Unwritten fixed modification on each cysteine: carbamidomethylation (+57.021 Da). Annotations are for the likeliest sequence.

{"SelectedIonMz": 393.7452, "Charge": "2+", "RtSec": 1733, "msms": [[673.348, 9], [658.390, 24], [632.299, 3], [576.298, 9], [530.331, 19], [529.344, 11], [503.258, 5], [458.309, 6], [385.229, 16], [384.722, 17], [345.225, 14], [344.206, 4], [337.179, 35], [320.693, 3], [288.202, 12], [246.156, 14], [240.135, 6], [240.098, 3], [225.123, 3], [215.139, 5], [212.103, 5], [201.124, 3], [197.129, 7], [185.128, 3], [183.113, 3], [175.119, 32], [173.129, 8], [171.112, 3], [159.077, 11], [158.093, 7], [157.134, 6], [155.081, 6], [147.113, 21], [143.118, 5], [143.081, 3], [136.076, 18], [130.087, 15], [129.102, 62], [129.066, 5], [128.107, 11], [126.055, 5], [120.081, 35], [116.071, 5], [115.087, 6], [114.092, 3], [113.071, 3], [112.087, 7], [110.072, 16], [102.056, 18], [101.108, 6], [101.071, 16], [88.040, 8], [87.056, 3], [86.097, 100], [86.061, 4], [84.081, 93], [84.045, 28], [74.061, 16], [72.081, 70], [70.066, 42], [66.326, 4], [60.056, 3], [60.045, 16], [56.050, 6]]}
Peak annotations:
mz,ion
86.097,imm(L/I)
84.081,imm(K-NH3)
175.119,y1
84.045,imm(E-H2O)
658.390,y6
102.056,imm(E)
385.229,parent-NH3++
345.225,y3
288.202,y2
112.087,imm(R-NH3)
158.093,y1-NH3
101.108,a1
320.693,y6-H2O++
Best match: KLEAGIR (tentative)
Observed mass: 785.476 Da

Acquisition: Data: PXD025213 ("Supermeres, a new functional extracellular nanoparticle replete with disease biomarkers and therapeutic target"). The sample comes from Homo sapiens. Proteolysis: trypsin. Instrument used: Q Exactive Plus. Fragmentation used: HCD.